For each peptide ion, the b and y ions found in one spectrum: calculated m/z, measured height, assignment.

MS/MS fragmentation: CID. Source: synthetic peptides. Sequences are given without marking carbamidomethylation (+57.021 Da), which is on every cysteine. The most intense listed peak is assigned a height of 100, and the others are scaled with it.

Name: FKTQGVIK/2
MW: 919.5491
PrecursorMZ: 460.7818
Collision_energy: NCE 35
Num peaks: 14
147.113 6 y1
260.197 7 y2
276.171 30 b2
359.265 3 y3
377.218 4 b3
387.248 18 y7++
416.287 12 y4
505.277 1 b4
544.345 8 y5
562.298 1 b5
645.393 100 y6
661.367 7 b6
773.488 4 y7
774.451 13 b7

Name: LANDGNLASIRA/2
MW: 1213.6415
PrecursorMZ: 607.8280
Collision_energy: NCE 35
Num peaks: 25
185.128 3 b2
246.156 16 y2
299.171 4 b3
315.700 1 y6++
359.240 10 y3
372.722 1 y7++
401.233 3 y8++
414.198 16 b4
446.272 44 y4
471.220 8 b5
515.767 45 y10++
517.309 61 y5
551.286 14 y11++
563.304 100 b11++
585.263 23 b6
630.393 18 y6
698.347 22 b7
744.436 11 y7
769.384 9 b8
801.458 25 y8
856.416 4 b9
916.485 26 y9
969.500 6 b10
1030.528 18 y10
1101.565 2 y11

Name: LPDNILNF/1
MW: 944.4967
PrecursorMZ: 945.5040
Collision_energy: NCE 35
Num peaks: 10
280.129 4 y2
326.171 4 b3
393.213 5 y3
440.214 28 b4
506.297 2 y4
553.298 72 b5
666.382 43 b6
735.367 8 y6
780.425 100 b7
832.420 13 y7

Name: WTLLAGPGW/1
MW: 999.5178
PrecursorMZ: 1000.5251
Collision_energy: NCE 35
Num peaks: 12
359.171 50 y3
401.218 3 b3
416.193 100 y4
487.230 73 y5
514.302 6 b4
585.340 41 b5
600.314 78 y6
642.361 91 b6
713.398 51 y7
739.414 10 b7
796.435 94 b8
814.446 31 y8

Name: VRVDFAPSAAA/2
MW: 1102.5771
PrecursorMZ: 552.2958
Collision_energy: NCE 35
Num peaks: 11
416.214 20 y5
436.735 1 b8++
470.272 2 b4
472.253 16 b9++
487.251 4 y6
502.762 2 y10++
507.772 100 b10++
617.341 4 b5
688.378 25 b6
872.462 3 b8
943.500 12 b9

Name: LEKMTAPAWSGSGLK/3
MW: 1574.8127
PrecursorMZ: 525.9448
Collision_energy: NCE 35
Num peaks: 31
159.113 4 y3++
243.134 6 b2
260.197 1 y2
317.218 1 y3
337.681 4 b6++
367.695 23 y7++
371.229 2 b3
386.207 16 b7++
403.214 8 y8++
404.250 5 y4
421.726 41 b8++
451.740 100 y9++
461.272 39 y5
487.259 11 y10++
502.269 6 b4
514.765 36 b9++
548.304 61 y6
558.281 21 b10++
586.792 2 b11++
603.317 6 b5
630.308 2 b12++
658.819 7 b13++
667.350 28 y13++
674.354 68 b6
715.361 21 b14++
731.872 7 y14++
734.383 41 y7
771.407 3 b7
805.420 15 y8
842.444 25 b8
902.473 7 y9

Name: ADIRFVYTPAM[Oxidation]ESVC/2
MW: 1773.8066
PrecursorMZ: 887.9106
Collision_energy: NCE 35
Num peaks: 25
278.117 1 y2
365.149 1 y3
456.257 2 b4
494.192 2 y4
532.282 2 b9++
603.325 2 b5
641.227 4 y5
702.393 20 b6
705.840 5 b12++
712.264 1 y6
749.356 6 b13++
794.879 5 y13++
798.890 18 b14++
809.317 90 y7
865.457 38 b7
910.365 34 y8
966.504 100 b8
1073.428 19 y9
1134.594 7 b10
1172.496 2 y10
1281.630 5 b11
1319.565 3 y11
1410.672 6 b12
1497.704 5 b13
1596.773 7 b14

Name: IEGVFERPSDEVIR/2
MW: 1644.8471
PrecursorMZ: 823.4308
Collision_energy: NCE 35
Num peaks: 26
288.203 1 y2
300.155 2 b3
387.271 8 y3
399.224 1 b4
416.222 2 b7++
464.748 1 b8++
486.267 15 y8++
516.314 69 y4
550.788 1 y9++
624.323 3 y10++
630.299 2 b11++
631.341 2 y5
673.857 3 y11++
675.335 1 b6
679.833 3 b12++
702.367 97 y12++
718.373 8 y6
736.375 1 b13++
766.889 3 y13++
815.426 33 y7
831.436 5 b7
971.527 3 y8
1130.548 100 b10
1259.590 14 b11
1358.659 7 b12
1471.743 17 b13

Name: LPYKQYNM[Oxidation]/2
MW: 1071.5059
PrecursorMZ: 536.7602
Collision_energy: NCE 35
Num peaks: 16
166.053 3 y1
211.144 4 b2
280.096 5 y2
374.207 3 b3
431.692 5 y6++
443.159 3 y3
454.237 1 b7++
480.218 100 y7++
502.302 2 b4
571.218 1 y4
630.361 2 b5
699.313 8 y5
793.424 6 b6
862.376 17 y6
907.467 9 b7
959.429 5 y7

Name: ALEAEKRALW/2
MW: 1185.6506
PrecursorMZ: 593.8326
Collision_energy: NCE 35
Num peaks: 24
185.128 22 b2
205.097 25 y1
314.171 19 b3
318.181 13 y2
337.211 8 y5++
385.208 13 b4
389.218 6 y3
399.727 15 b7++
401.732 10 y6++
435.246 5 b8++
437.251 47 y7++
491.788 74 b9++
501.772 100 y8++
514.251 18 b5
545.319 44 y4
558.314 30 y9++
642.346 3 b6
673.414 79 y5
798.447 75 b7
802.457 43 y6
869.484 15 b8
873.494 58 y7
982.568 26 b9
1002.537 38 y8

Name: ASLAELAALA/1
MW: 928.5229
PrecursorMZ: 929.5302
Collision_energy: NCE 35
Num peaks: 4
585.324 3 b6
656.361 8 b7
727.398 37 b8
840.483 100 b9

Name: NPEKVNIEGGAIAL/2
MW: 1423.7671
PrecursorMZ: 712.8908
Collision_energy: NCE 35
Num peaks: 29
203.139 2 y2
316.223 3 y3
341.146 3 b3
387.260 1 y4
444.282 1 y5
469.241 8 b4
501.303 6 y6
519.764 2 b10++
542.822 1 y11++
555.283 63 b11++
568.309 12 b5
607.343 6 y12++
611.825 100 b12++
630.346 28 y7
647.344 96 b13++
655.869 33 y13++
682.352 23 b6
743.430 7 y8
795.436 29 b7
857.473 7 y9
924.479 18 b8
956.541 6 y10
981.500 4 b9
1038.521 4 b10
1084.636 6 y11
1109.559 31 b11
1213.679 2 y12
1222.643 10 b12
1310.731 2 y13

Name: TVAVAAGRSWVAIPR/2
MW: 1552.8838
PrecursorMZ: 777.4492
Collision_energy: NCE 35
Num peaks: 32
272.160 40 b3
371.229 5 b4
385.256 10 y3
414.740 4 y7++
442.266 4 b5
456.293 21 y4
492.791 5 y8++
500.272 6 b10++
513.303 5 b6
521.301 5 y9++
549.806 5 b11++
555.361 14 y5
556.820 6 y10++
570.325 2 b7
585.325 6 b12++
592.338 9 y11++
641.867 10 b13++
677.391 14 y13++
726.426 27 b8
741.441 27 y6
813.458 10 b9
828.473 56 y7
984.574 2 y8
999.537 17 b10
1041.595 5 y9
1098.605 19 b11
1112.632 4 y10
1169.643 52 b12
1183.669 5 y11
1282.727 100 b13
1353.775 2 y13
1379.779 11 b14